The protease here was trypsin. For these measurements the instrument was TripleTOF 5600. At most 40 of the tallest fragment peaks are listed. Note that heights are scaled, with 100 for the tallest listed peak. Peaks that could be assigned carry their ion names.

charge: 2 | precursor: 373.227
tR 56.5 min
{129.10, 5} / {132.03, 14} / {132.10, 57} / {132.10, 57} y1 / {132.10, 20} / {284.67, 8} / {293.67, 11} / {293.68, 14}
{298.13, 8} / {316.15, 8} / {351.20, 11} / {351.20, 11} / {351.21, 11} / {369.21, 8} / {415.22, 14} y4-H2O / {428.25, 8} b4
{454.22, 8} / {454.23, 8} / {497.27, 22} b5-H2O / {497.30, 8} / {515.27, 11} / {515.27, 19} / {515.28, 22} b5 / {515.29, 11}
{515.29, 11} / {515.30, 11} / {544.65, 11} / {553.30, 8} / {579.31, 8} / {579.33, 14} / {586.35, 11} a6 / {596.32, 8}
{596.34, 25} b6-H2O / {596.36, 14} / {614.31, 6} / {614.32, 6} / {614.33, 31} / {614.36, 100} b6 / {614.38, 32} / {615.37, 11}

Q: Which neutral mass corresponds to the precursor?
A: 744.439 Da, the result of (m/z minus 1.00728) times 2.

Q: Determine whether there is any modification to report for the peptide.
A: No, there is none to report.

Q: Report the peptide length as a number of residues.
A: Its length is 7 residues.

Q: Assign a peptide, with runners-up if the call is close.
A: AKLDSVL
Certainty: probable
Could also be: n/a